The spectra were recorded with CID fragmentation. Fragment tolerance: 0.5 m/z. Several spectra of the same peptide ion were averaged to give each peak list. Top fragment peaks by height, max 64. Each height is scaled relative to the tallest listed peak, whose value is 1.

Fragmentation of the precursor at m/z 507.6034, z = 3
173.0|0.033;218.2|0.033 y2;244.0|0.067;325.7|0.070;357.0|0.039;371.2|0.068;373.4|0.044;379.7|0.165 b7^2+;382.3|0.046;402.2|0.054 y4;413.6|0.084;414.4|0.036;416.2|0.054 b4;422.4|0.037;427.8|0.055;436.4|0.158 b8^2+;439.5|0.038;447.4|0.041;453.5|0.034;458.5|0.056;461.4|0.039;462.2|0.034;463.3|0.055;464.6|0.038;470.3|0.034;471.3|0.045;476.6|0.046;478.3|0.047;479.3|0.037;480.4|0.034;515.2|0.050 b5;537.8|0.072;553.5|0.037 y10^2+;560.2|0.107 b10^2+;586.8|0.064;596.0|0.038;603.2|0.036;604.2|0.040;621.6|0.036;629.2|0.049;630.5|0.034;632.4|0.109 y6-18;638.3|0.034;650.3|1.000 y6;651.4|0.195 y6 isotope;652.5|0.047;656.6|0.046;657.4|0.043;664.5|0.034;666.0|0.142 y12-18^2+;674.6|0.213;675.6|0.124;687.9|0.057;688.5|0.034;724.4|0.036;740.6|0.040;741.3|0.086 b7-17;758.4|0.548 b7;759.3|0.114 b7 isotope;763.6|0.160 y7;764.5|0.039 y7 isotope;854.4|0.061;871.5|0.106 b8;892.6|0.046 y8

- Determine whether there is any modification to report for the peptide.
  No, none.

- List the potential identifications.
  TAENVNELFTAIAK [0.99]

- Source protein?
  GTP-binding protein ypt5 (ypt5, P36586), residues 162 to 175.

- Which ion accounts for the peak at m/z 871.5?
  Ion b8 is the peak at m/z 871.5: the first 8 residues (TAENVNEL), charge 1+.

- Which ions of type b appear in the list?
  b4, b5, b7, b8 and b10.

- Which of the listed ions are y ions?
  y2, y4, y6, y7, y8 and y10.